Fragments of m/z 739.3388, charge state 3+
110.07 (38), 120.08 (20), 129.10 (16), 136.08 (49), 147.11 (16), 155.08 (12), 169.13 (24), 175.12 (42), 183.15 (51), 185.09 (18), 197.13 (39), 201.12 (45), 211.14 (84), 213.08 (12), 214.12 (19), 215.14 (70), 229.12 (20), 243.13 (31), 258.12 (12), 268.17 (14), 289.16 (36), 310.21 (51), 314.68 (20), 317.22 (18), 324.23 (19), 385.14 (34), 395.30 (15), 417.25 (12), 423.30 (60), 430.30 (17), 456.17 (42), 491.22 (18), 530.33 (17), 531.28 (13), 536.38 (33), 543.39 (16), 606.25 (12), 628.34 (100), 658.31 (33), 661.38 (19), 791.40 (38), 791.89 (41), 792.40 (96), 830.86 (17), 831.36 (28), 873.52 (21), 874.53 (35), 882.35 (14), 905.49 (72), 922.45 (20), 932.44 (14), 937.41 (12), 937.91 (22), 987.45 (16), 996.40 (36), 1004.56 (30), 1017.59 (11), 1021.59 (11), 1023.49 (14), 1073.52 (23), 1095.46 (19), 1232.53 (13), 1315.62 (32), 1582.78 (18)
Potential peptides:
* EIVN(+0.98)VGHSFHVNFEDSDNR - moderate
* EIVNVGHSFHVNFEDSDNR with an M+1 precursor - very low
The extra dalton could be deamidation or an isotope peak.
Neutral mass: 2214.995 Da
Identified fragments, taking the likeliest candidate: 175.12 [y1 +R] | 289.16 [y2 +N] | 491.22 [y4 +SD] | 606.25 [y5 +D] | 882.35 [y7 +FE] | 996.40 [y8 +N] | 1095.46 [y9 +V] | 1232.53 [y10 +H] | 830.86 [y14²⁺] | 937.91 [y16²⁺ +N(+0.98)V] | 987.45 [y17²⁺ +V] | 243.13 [b2 +EI] | 215.14 [a2] | 110.07 [imm. H] | 120.08 [imm. F] | 831.36 [y14²⁺ iso1]

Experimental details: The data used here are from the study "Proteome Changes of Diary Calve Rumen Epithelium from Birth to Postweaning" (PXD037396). Biological source: Bos taurus. Experimental condition: strain: Holstein; material: rumen epithelium. Proteins were subjected to digestion with trypsin. Precursors were fragmented using HCD; instrument: Q Exactive HF.